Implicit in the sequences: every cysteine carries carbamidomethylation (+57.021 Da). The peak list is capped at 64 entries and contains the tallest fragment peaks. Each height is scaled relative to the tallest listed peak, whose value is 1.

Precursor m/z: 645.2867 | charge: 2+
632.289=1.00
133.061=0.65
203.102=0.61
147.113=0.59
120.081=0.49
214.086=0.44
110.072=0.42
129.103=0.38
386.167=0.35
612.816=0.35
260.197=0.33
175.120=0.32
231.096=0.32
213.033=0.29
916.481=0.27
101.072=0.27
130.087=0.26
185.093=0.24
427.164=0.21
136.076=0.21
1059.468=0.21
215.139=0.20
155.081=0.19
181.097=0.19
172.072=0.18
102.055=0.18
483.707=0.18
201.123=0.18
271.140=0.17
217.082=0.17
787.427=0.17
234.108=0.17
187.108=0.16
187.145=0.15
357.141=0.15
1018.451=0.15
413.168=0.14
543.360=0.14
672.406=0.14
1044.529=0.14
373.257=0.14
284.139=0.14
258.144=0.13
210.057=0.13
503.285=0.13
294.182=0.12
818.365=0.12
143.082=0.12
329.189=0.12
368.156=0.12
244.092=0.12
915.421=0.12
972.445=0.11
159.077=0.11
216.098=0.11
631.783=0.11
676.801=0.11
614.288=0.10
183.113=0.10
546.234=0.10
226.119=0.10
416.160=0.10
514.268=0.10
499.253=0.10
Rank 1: TESGPWPGSDEK, 0.99
Chemical formula: C55H80N14O22 | Mass error: +1.3 ppm | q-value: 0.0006 | Protein: Oxysterol-binding protein (obr-4, O01686) | Protein positions: 419-430 | Species: Caenorhabditis elegans | Residues the ladder does not order: T1-E2, P7-E11
Fragment annotation: 102.055 E immonium, 129.103 y1-18, 130.087 y1-17, 147.113 y1, 203.102 a2, 231.096 b2, 258.144 y2-18, 357.141 b4-18, 614.288 y6-18, 632.289 y6, 818.365 y7, 915.421 y8, 972.445 y9, 1059.468 y10
Probable second peptide in the scan: M(+15.99)PQEDEAVVVR/2 at m/z 644.82, with 175.120 y1, 373.257 y3, 543.360 y5, 672.406 y6, 787.427 y7, 1044.529 y9

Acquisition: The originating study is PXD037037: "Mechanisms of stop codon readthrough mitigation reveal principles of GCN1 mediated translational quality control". Species in the dataset: Caenorhabditis elegans and Homo sapiens. Digestion: trypsin. Fragmentation was carried out by HCD, with Q Exactive HF as the instrument.